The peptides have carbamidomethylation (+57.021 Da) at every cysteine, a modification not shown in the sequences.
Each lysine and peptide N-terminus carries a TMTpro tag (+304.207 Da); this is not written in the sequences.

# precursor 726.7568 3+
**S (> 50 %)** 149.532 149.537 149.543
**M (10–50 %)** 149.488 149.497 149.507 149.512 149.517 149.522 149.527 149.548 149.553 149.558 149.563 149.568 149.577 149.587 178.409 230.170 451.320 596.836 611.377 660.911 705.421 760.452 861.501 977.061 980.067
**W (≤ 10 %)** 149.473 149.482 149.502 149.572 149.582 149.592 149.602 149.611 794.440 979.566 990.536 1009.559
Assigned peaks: y1 451.320 | b5^2+ 611.377 | b6^2+ 660.911 | precursor-CH4SO^3+ 705.421 | y4-CH4SO 794.440
Hits:
  KLQQDVM[+15.9949]EMK (prob. 50%)
  KLQQDVMEM[+15.9949]K (prob. 40%)
Protein: Kinesin-like protein KIF21A (KIF21A, Q7Z4S6)
Position in protein: 758-767
Organism: Homo sapiens

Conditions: Source species: Homo sapiens. enzyme=trypsin. Acquisition details: instrument Orbitrap Fusion Lumos, fragmentation HCD.